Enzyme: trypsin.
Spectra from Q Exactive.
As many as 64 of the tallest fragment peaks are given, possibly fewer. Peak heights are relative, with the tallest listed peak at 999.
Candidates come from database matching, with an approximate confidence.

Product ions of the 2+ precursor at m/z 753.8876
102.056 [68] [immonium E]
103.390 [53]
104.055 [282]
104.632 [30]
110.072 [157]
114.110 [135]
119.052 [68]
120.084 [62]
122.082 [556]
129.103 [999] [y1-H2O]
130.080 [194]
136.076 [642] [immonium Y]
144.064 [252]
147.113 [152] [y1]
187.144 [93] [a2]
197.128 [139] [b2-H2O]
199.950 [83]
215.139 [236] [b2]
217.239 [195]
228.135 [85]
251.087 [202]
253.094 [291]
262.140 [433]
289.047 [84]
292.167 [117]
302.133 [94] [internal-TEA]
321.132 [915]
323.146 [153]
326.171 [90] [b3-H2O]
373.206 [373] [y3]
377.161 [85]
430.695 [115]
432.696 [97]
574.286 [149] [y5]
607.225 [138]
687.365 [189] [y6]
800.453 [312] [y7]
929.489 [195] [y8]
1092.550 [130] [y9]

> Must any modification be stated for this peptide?
None.

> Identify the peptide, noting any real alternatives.
LTEAYEILSNPEK
ID confidence: very strong

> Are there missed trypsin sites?
None.

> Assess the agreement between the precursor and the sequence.
Calculated m/z: 753.8879; error: -0.5 ppm.